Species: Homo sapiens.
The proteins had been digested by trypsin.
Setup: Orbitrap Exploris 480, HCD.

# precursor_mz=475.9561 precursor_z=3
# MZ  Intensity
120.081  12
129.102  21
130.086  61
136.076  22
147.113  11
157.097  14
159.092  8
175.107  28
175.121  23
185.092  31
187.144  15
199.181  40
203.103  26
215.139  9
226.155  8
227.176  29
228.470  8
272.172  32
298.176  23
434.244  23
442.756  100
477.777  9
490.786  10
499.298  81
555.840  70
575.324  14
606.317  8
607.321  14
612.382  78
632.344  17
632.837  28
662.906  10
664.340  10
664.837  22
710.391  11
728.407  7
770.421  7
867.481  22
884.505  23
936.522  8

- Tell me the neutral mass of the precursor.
  Computed: 1424.846 Da. Method: (m/z − 1.00728) × 3.

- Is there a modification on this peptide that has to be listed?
  No, none.

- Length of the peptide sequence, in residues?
  12 amino acid residues.

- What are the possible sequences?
  TTLILPTQQVRR
Estimated probability: 99%
Alternatives: nothing close

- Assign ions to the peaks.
  y7++ at 442.756, y8++ at 499.298, y10++ at 612.382, y9++ at 555.840, internal LI-CO at 199.181, b2-H2O at 185.092, internal LI at 227.176, a2 at 175.107, b2 at 203.103, b3-H2O at 298.176, y7 at 884.505, y7-NH3++ at 434.244, y1 at 175.121, y7-NH3 at 867.481, internal TL-CO at 187.144, internal PTQQVR at 710.391, y11++ at 662.906, y8-NH3++ at 490.786, internal TL at 215.139, y6-NH3 at 770.421

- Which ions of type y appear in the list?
  y1, y7, y8, y9, y10 and y11.